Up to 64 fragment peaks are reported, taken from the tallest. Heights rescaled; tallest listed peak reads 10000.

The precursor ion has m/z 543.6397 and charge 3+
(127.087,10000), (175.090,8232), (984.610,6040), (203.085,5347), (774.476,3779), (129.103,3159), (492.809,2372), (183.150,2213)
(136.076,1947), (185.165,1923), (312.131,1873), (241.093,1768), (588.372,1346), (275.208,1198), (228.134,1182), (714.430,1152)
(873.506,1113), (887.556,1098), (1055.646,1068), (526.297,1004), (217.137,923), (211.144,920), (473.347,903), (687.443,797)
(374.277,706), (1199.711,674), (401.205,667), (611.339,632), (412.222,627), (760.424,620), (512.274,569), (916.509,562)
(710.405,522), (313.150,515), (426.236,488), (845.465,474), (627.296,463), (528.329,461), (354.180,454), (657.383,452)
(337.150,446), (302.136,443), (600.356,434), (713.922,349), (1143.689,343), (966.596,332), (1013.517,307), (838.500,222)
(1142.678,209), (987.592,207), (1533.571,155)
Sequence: AMLNGSAPISVDVVKK [0.99]
PTMs: none | Elemental formula: C71H125N19O22S | Mass error: +0.3 ppm | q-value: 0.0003 | Source protein: Long-chain-fatty-acid--CoA ligase (PF3D7_0525100, Q8I3L4) | Location: 402-417 | Taxon: Plasmodium falciparum | Residues whose order the peaks leave open: A1-M2
What each peak is:
(127.087,10000) ?, (175.090,8232) a2+, (984.610,6040) y9+, (203.085,5347) b2+, (774.476,3779) y7+, (129.103,3159) y1-H2O+, (492.809,2372) y9++, (183.150,2213) int PI-CO
(136.076,1947) ?, (185.165,1923) ?, (312.131,1873) ?, (241.093,1768) ?, (588.372,1346) y5+, (275.208,1198) y2+, (228.134,1182) int LN, (714.430,1152) ?
(873.506,1113) ?, (887.556,1098) y8+, (1055.646,1068) y10+, (526.297,1004) ?, (217.137,923) ?, (211.144,920) int PI, (473.347,903) y4+, (687.443,797) y6+
(374.277,706) y3+, (1199.711,674) y12+, (401.205,667) int SVDV, (611.339,632) int PISVDV, (412.222,627) ?, (760.424,620) ?, (512.274,569) int PISVD, (916.509,562) ?
(710.405,522) ?, (313.150,515) int GSAP, (426.236,488) ?, (845.465,474) ?, (627.296,463) b7-H2O+, (528.329,461) y10++, (354.180,454) ?, (657.383,452) y13++
(337.150,446) ?, (302.136,443) int SVD, (600.356,434) y12++, (713.922,349) y14++, (1143.689,343) ?, (966.596,332) y9-H2O+, (1013.517,307) ?, (838.500,222) ?
(1142.678,209) y11+, (987.592,207) ?, (1533.571,155) ?

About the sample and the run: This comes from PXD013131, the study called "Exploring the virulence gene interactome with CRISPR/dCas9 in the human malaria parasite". Taxon: Plasmodium falciparum 3D7. Recorded for this sample: strain: 3D7. Cleaved with trypsin. Acquisition details: instrument Q Exactive HF-X, fragmentation HCD.